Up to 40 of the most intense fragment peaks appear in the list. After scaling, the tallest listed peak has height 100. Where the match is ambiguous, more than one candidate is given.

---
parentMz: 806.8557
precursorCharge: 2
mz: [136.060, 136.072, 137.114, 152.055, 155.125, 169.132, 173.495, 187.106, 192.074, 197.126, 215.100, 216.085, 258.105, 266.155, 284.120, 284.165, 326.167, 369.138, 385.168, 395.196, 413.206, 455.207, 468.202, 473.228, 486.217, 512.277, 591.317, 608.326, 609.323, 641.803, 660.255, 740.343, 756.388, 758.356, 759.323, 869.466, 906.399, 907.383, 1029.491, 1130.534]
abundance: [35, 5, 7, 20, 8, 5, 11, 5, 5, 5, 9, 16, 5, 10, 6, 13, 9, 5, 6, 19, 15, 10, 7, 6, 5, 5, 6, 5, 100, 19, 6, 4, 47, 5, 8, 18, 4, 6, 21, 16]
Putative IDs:
1) VDS(+79.97)TTC(+57.02)LFPVEEK(+8.01), probability 0.90
2) VDST(+79.97)TC(+57.02)LFPVEEK(+8.01), probability 0.10
Same sequence; the site is what is uncertain.
Matched intensity: 70%
Cleavages seen: 10 of 12
Source protein: Glutamine--fructose-6-phosphate aminotransferase [isomerizing] 1 (GFPT1, Q06210)
Taxon: Homo sapiens
Neutral mass: 1611.697 Da
Order taken from the database: V1-D2, S3-T4
Ions assigned (best match):
137.114: y1-H2O
155.125: y1
169.132: internal-PV-CO
187.106: a2
197.126: internal-PV
215.100: b2
266.155: y2-H2O
284.120: b3-H3PO4
284.165: y2
326.167: internal-PVE
385.168: b4-H3PO4
395.196: y3-H2O
413.206: y3
455.207: internal-PVEE
473.228: internal-FPVE
486.217: b5-H3PO4
512.277: y4
591.317: y5-H2O
609.323: y5
756.388: y6
759.323: b7-H3PO4
869.466: y7
906.399: b8-H3PO4
1029.491: y8
1130.534: y9

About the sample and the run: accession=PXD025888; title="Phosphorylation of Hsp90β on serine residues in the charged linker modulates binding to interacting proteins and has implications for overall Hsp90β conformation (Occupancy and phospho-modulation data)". Source species: Homo sapiens. Spectrometer: Orbitrap Fusion.